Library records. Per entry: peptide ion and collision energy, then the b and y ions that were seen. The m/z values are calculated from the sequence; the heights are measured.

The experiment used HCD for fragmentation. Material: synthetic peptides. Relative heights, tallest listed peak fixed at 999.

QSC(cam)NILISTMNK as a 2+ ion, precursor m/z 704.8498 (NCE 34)
147.113 [381] (y1+),
216.098 [152] (b2+),
261.156 [510] (y2+),
376.129 [79] (b3+),
392.196 [206] (y3+),
493.244 [291] (y4+),
580.276 [999] (y5+),
693.360 [607] (y6+),
716.340 [52] (b6+),
806.444 [908] (y7+),
919.528 [180] (y8+),
1033.571 [165] (y9+),
1193.602 [207] (y10+),
1262.587 [57] (b11+),
1280.634 [100] (y11+)

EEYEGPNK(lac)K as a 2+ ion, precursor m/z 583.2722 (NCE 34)
147.113 [87] (y1+),
259.092 [268] (b2+),
279.666 [31] (y4++),
308.177 [14] (y5++),
347.229 [197] (y2+),
372.698 [5] (y6++),
422.156 [23] (b3+),
454.230 [17] (y7++),
461.272 [76] (y3+),
558.325 [271] (y4+),
615.346 [999] (y5+),
744.389 [311] (y6+),
907.452 [300] (y7+),
1019.432 [9] (b8+),
1036.495 [20] (y8+)

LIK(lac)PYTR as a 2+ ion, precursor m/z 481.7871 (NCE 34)
175.119 [153] (y1+),
227.175 [58] (b2+),
268.645 [38] (y4++),
276.167 [21] (y2+),
368.703 [107] (y5++),
425.245 [13] (y6++),
427.292 [39] (b3+),
439.230 [53] (y3+),
536.283 [999] (y4+),
736.399 [620] (y5+),
849.483 [90] (y6+)

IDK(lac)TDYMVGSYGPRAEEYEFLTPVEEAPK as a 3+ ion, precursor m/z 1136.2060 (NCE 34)
147.113 [237] (y1+),
244.166 [999] (y2+),
315.203 [378] (y3+),
444.245 [95] (y4+),
573.288 [165] (y5+),
750.340 [227] (b13++),
769.409 [306] (y7+),
870.457 [125] (y8+),
1439.168 [136] (y25++),
1499.672 [155] (b13+)

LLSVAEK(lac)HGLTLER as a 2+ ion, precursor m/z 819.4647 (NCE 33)
175.119 [370] (y1+),
227.175 [476] (b2+),
304.162 [75] (y2+),
314.207 [482] (b3+),
413.233 [75] (y7++),
413.276 [23] (b4+),
417.246 [100] (y3+),
484.313 [27] (b5+),
513.291 [121] (y8++),
518.293 [206] (y4+),
577.812 [71] (y9++),
613.330 [257] (y10++),
631.377 [106] (y5+),
662.865 [154] (y11++),
688.399 [855] (y6+),
706.381 [387] (y12++),
762.923 [159] (y13++),
825.458 [993] (y7+),
950.531 [70] (b8+),
1007.552 [77] (b9+),
1025.574 [570] (y8+),
1120.636 [24] (b10+),
1154.616 [599] (y9+),
1221.684 [23] (b11+),
1225.654 [999] (y10+),
1324.722 [186] (y11+),
1411.754 [507] (y12+),
1463.810 [33] (b13+)

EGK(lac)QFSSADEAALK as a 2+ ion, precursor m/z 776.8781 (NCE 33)
147.113 [999] (y1+),
187.071 [291] (b2+),
260.197 [349] (y2+),
331.234 [293] (y3+),
387.187 [881] (b3+),
402.271 [397] (y4+),
531.314 [216] (y5+),
804.410 [519] (y8+),
891.442 [577] (y9+)

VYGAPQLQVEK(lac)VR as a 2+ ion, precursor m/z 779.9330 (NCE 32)
175.119 [253] (y1+),
263.139 [245] (b2+),
274.187 [86] (y2+),
320.160 [847] (b3+),
391.198 [68] (b4+),
472.282 [11] (y7++),
474.303 [87] (y3+),
536.311 [20] (y8++),
584.838 [689] (y9++),
603.346 [140] (y4+),
643.343 [35] (b11++),
702.414 [189] (y5+),
830.473 [261] (y6+),
943.557 [356] (y7+),
1071.616 [62] (y8+),
1168.668 [999] (y9+),
1239.706 [5] (y10+),
1296.727 [138] (y11+),
1459.790 [27] (y12+)

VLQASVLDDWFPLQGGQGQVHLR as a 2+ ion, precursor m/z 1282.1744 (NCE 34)
175.119 [136] (y1+),
213.160 [69] (b2+),
288.203 [78] (y2+),
341.218 [168] (b3+),
412.255 [73] (b4+),
425.262 [103] (y3+),
499.287 [61] (b5+),
524.330 [44] (y4+),
598.356 [35] (b6+),
645.357 [43] (y12++),
709.410 [64] (y6+),
837.469 [31] (y7+),
894.490 [54] (y8+),
941.494 [17] (b9+),
951.512 [276] (y9+),
1079.570 [119] (y10+),
1127.573 [19] (b10+),
1192.655 [56] (y11+),
1289.707 [999] (y12+),
1436.776 [200] (y13+),
1622.855 [145] (y14+),
1737.882 [67] (y15+),
1852.909 [65] (y16+),
1854.938 [44] (b17+),
1965.993 [72] (y17+)

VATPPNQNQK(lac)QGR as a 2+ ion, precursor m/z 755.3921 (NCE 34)
171.113 [93] (b2+),
175.119 [45] (y1+),
232.140 [33] (y2+),
272.160 [28] (b3+),
360.199 [26] (y3+),
465.741 [9] (y7++),
522.763 [11] (y8++),
560.315 [25] (y4+),
571.289 [167] (y9++),
619.815 [999] (y10++),
670.339 [27] (y11++),
688.374 [21] (y5+),
705.858 [7] (y12++),
802.417 [49] (y6+),
930.475 [42] (y7+),
1044.518 [61] (y8+),
1141.571 [215] (y9+),
1238.624 [147] (y10+),
1339.671 [12] (y11+)

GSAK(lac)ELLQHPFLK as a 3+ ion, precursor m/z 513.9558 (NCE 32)
145.061 [624] (b2+),
147.113 [717] (y1+),
204.136 [33] (y3++),
216.098 [74] (b3+),
260.197 [275] (y2+),
321.192 [117] (y5++),
407.265 [225] (y3+),
416.214 [84] (b4+),
441.763 [166] (y7++),
450.245 [32] (b8++),
498.305 [165] (y8++),
504.318 [999] (y4+),
545.257 [49] (b5+),
562.827 [144] (y9++),
641.377 [300] (y5+),
662.885 [190] (y10++),
698.403 [164] (y11++),
769.436 [219] (y6+),
882.520 [267] (y7+),
899.483 [9] (b8+),
995.604 [71] (y8+),
1124.646 [108] (y9+)

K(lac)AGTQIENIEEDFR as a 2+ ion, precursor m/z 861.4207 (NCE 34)
175.119 [251] (y1+),
272.160 [386] (b2+),
322.187 [999] (y2+),
329.182 [396] (b3+),
430.230 [95] (b4+),
437.214 [148] (y3+),
558.288 [107] (b5+),
566.257 [164] (y4+),
671.372 [29] (b6+),
695.299 [280] (y5+),
800.415 [55] (b7+),
808.384 [251] (y6+),
922.427 [425] (y7+),
1051.469 [739] (y8+),
1164.553 [598] (y9+),
1292.612 [296] (y10+),
1393.659 [190] (y11+),
1450.681 [562] (y12+),
1521.718 [224] (y13+)